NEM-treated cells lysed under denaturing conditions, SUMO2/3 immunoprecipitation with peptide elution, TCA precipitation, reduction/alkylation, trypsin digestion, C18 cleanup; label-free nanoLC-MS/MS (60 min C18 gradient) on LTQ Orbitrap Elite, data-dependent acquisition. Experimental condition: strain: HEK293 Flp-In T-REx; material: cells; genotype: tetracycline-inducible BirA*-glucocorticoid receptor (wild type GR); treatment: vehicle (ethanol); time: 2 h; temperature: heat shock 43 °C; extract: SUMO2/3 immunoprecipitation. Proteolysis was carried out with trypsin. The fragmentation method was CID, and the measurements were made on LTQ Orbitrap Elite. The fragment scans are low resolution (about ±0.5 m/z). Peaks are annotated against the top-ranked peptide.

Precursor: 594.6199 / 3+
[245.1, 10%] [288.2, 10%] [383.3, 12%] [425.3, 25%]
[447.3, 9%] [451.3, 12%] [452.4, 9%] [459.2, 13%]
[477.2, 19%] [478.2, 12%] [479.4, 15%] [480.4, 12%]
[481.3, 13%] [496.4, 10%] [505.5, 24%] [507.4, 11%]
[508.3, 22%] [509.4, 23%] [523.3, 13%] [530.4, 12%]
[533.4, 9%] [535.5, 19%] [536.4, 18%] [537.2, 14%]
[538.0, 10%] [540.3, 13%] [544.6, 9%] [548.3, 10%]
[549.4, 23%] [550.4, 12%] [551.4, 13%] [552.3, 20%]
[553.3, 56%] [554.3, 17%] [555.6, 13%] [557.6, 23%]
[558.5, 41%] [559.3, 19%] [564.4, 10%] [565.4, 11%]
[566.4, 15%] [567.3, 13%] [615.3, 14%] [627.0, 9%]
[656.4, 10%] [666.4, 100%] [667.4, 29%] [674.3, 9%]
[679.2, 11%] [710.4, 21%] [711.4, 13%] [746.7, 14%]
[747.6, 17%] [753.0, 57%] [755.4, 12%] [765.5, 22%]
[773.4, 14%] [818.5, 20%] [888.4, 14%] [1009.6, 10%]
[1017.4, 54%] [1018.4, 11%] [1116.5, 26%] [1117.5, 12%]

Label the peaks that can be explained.
mz,ion
425.3,y3
553.3,y4
666.4,y5
765.5,y6
1009.6,y8
505.5,y8 2+
674.3,b6
773.4,b7
888.4,b8
1017.4,b9
509.4,b9 2+
1116.5,b10
558.5,b10 2+
615.3,b11 2+
753.0,b13 2+
818.5,b14 2+
755.4,b7-H2O
383.3,y6 2+ or b4-H2O
554.3,y4 13C
667.4,y5 13C
1018.4,b9 13C
1117.5,b10 13C

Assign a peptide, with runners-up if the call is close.
* DPSTWSVDEVIQFMK [99%]